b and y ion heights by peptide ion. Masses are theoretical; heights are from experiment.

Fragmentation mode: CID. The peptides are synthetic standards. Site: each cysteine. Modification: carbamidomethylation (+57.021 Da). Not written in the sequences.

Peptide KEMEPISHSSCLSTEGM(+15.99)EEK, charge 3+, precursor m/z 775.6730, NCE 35
258.145 , 93 b2+ | 276.155 , 73 y2+ | 308.144 , 2 b5++ | 389.185 , 41 b3+
405.198 , 34 y3+ | 408.202 , 13 b7++ | 420.176 , 44 y7++ | 463.692 , 41 y8++
476.731 , 61 b8++ | 518.228 , 90 b4+ | 520.234 , 62 y9++ | 520.247 , 62 b9++
552.233 , 38 y4+ | 563.763 , 54 b10++ | 600.250 , 64 y10++ | 609.255 , 172 y5+
615.281 , 26 b5+ | 643.766 , 148 y11++ | 643.779 , 148 b11++ | 687.282 , 71 y12++
700.321 , 364 b12++ | 728.365 , 84 b6+ | 738.297 , 194 y6+ | 743.837 , 564 b13++
755.811 , 189 y13++ | 794.361 , 54 b14++ | 799.327 , 95 y14++ | 815.397 , 75 b7+
839.345 , 145 y7+ | 855.869 , 37 y15++ | 858.882 , 91 b15++ | 887.393 , 40 b16++
904.396 , 328 y16++ | 926.377 , 1000 y8+ | 952.456 , 82 b8+ | 960.910 , 85 b17++
968.917 , 57 y17++ | 1025.432 , 275 b18++ | 1034.437 , 303 y18++ | 1039.461 , 116 y9+
1039.488 , 116 b9+ | 1126.520 , 16 b10+ | 1199.492 , 85 y10+ | 1286.524 , 66 y11+
1286.550 , 66 b11+ | 1373.556 , 76 y12+ | 1399.634 , 6 b12+ | 1510.615 , 20 y13+
1597.647 , 5 y14+ | 1710.731 , 5 y15+ | 1716.757 , 4 b15+

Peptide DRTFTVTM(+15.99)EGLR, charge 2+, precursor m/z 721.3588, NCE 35
272.135 , 27 b2+ | 345.224 , 173 y3+ | 373.183 , 4 b3+ | 411.211 , 2 b7++
411.213 , 2 y7++ | 474.267 , 32 y4+ | 484.729 , 7 b8++ | 520.251 , 16 b4+
621.299 , 51 b5+ | 621.302 , 51 y5+ | 663.845 , 1000 y11++ | 821.415 , 68 b7+
821.419 , 68 y7+ | 922.466 , 29 y8+ | 968.451 , 9 b8+ | 1069.535 , 39 y9+
1097.493 , 93 b9+ | 1154.515 , 4 b10+ | 1170.582 , 49 y10+ | 1267.599 , 51 b11+

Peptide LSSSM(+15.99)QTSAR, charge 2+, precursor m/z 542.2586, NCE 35
175.119 , 184 y1+ | 201.123 , 231 b2+ | 246.156 , 93 y2+ | 281.651 , 26 y5++
288.155 , 25 b3+ | 333.188 , 238 y3+ | 355.169 , 210 y6++ | 375.187 , 49 b4+
398.685 , 203 y7++ | 434.236 , 263 y4+ | 442.201 , 1000 y8++ | 485.717 , 365 y9++
522.223 , 426 b5+ | 562.294 , 283 y5+ | 709.330 , 233 y6+ | 751.329 , 88 b7+
796.362 , 252 y7+ | 838.361 , 23 b8+ | 883.394 , 556 y8+ | 909.398 , 286 b9+
970.426 , 88 y9+

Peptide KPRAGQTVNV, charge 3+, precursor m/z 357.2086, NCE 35
113.581 , 1 b2++ | 118.086 , 52 y1+ | 226.155 , 1 b2+ | 227.150 , 2 b4++
232.129 , 99 y2+ | 255.661 , 1 b5++ | 331.198 , 3 y3+ | 370.214 , 28 b7++
382.256 , 1 b3+ | 419.748 , 621 b8++ | 432.245 , 1 y4+ | 453.293 , 2 b4+
471.262 , 3 y9++ | 476.770 , 1000 b9++ | 510.315 , 1 b5+ | 560.304 , 1 y5+
617.325 , 1 y6+ | 638.373 , 1 b6+ | 739.421 , 1 b7+ | 838.489 , 1 b8+

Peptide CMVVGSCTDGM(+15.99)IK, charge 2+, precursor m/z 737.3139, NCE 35
260.197 , 21 y2+ | 292.078 , 161 b2+ | 391.147 , 574 b3+ | 407.232 , 12 y3+
464.199 , 79 y8++ | 464.254 , 79 y4+ | 490.215 , 226 b4+ | 542.244 , 16 y10++
547.237 , 50 b5+ | 579.281 , 44 y5+ | 591.778 , 67 y11++ | 634.269 , 44 b6+
657.299 , 36 y12++ | 680.328 , 64 y6+ | 794.299 , 22 b7+ | 840.359 , 117 y7+
895.347 , 21 b8+ | 927.391 , 199 y8+ | 984.412 , 1000 y9+ | 1010.374 , 63 b9+
1067.396 , 7 b10+ | 1083.481 , 646 y10+ | 1182.549 , 217 y11+ | 1214.431 , 38 b11+
1313.590 , 2 y12+ | 1327.515 , 52 b12+

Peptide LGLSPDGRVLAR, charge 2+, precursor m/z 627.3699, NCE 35
175.119 , 5 y1+ | 246.156 , 35 y2+ | 284.197 , 64 b3+ | 336.219 , 1000 y6++
359.240 , 73 y3+ | 371.229 , 151 b4+ | 393.733 , 135 y7++ | 398.719 , 50 b8++
442.259 , 412 y8++ | 448.253 , 9 b9++ | 458.309 , 157 y4+ | 468.282 , 89 b5+
485.775 , 158 y9++ | 504.795 , 29 b10++ | 540.314 , 33 b11++ | 542.317 , 138 y10++
570.828 , 249 y11++ | 583.309 , 287 b6+ | 614.410 , 39 y5+ | 640.330 , 18 b7+
671.431 , 507 y6+ | 786.458 , 102 y7+ | 796.431 , 88 b8+ | 883.511 , 95 y8+
895.500 , 43 b9+ | 970.543 , 46 y9+ | 1008.584 , 60 b10+ | 1079.621 , 316 b11+
1083.627 , 6 y10+ | 1140.648 , 6 y11+

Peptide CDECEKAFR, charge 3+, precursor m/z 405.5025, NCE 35
175.119 , 66 y1+ | 197.116 , 21 y3++ | 261.163 , 129 y4++ | 276.065 , 122 b2+
322.187 , 183 y2+ | 325.685 , 62 y5++ | 393.224 , 631 y3+ | 405.107 , 1 b3+
405.700 , 12 y6++ | 411.641 , 6 b6++ | 447.160 , 20 b7++ | 470.221 , 1000 y7++
520.694 , 30 b8++ | 521.319 , 120 y4+ | 565.138 , 29 b4+ | 650.362 , 22 y5+
694.181 , 26 b5+ | 810.393 , 5 y6+ | 822.276 , 4 b6+ | 893.313 , 2 b7+
939.435 , 1 y7+ | 1040.381 , 1 b8+

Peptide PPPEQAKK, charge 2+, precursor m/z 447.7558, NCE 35
147.113 , 398 y1+ | 195.113 , 17 b2+ | 275.208 , 92 y2+ | 292.166 , 33 b3+
302.177 , 122 y5++ | 346.245 , 70 y3+ | 374.703 , 91 b7++ | 421.208 , 271 b4+
474.303 , 49 y4+ | 549.267 , 60 b5+ | 603.346 , 198 y5+ | 620.304 , 30 b6+
700.399 , 45 y6+ | 748.399 , 1000 b7+ | 797.452 , 8 y7+